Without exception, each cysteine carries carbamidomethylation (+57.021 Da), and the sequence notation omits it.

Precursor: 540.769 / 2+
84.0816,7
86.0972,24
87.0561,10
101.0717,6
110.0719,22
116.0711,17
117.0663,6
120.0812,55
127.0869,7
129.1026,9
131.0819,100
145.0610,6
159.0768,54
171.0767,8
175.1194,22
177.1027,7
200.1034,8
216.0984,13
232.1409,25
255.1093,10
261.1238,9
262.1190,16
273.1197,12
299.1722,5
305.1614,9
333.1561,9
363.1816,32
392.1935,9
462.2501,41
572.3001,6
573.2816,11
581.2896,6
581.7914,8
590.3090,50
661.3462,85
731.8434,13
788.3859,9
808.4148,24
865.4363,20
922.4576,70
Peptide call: SAGGFAQVMGR [99%]
Modifications: none
Molecular formula: C45H73N15O14S
Monoisotopic mass: 1079.5182 Da
Share of listed intensity explained: 78%
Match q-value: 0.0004
Precursor neutral mass: 1079.523 Da
Residues the ladder does not order: S1-A2
Fragment annotation:
84.0816,7 ?
86.0972,24 ?
87.0561,10 ?
101.0717,6 immonium Q
110.0719,22 ?
116.0711,17 ?
117.0663,6 ?
120.0812,55 immonium F
127.0869,7 ?
129.1026,9 ?
131.0819,100 a2
145.0610,6 ?
159.0768,54 b2
171.0767,8 ?
175.1194,22 y1
177.1027,7 ?
200.1034,8 internal AQ
216.0984,13 b3
232.1409,25 y2
255.1093,10 b4-H2O
261.1238,9 ?
262.1190,16 internal GGF
273.1197,12 b4
299.1722,5 internal AQV
305.1614,9 ?
333.1561,9 internal AGGF
363.1816,32 y3
392.1935,9 ?
462.2501,41 y4
572.3001,6 ?
573.2816,11 y5-NH3
581.2896,6 ?
581.7914,8 ?
590.3090,50 y5
661.3462,85 y6
731.8434,13 ?
788.3859,9 ?
808.4148,24 y7
865.4363,20 y8
922.4576,70 y9

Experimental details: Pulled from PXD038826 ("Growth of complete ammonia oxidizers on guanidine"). Sample species: Candidatus Nitrospira inopinata. Proteomics of the comammox bacterium Nitrospira inopinata grown on guanidine or ammonium as sole substrate. The design compares protein expression between the two substrate treatments, with replicate cultures. Enzymatic digestion was performed using trypsin. Spectra were recorded on Q Exactive HF using HCD fragmentation.